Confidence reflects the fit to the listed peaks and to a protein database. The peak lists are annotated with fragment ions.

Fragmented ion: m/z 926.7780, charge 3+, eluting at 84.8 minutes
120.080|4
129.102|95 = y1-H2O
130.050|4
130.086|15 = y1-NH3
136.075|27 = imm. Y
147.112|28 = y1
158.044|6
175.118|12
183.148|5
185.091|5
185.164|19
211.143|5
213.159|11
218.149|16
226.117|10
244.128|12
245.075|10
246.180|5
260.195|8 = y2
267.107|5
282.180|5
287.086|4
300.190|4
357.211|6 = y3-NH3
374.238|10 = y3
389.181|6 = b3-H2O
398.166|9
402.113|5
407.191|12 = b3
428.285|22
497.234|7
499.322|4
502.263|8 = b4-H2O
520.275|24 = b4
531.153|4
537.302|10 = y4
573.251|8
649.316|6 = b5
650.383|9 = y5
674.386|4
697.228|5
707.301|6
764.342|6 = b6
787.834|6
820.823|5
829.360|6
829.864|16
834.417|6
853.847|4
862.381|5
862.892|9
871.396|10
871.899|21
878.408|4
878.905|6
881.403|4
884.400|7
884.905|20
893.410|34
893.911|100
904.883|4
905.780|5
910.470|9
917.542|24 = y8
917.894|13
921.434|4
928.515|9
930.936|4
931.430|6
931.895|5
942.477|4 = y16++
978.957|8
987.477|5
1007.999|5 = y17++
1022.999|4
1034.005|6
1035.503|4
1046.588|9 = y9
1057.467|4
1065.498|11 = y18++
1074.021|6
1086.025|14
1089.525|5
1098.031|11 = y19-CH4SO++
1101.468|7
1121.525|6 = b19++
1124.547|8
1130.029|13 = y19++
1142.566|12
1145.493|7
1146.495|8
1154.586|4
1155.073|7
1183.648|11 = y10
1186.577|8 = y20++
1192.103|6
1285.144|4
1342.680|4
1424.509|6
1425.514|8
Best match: YDKIEDMAM[Oxidation]MTHLHEPAVLYNLK
Certainty: tentative
Other candidates: YDKIEDMAMM[Oxidation]THLHEPAVLYNLK [tentative]; YDKIEDM[Oxidation]AMMTHLHEPAVLYNLK [speculative]
Measured neutral mass: 2777.312 Da

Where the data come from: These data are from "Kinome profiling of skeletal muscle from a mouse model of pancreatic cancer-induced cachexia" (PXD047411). Biological source: Mus musculus. Sample details: strain: C57BL/6J; material: quadriceps muscle; extract: multiplexed kinase inhibitor bead enrichment. Digestion enzyme: trypsin. MS instrument: Q Exactive HF | fragmentation: HCD.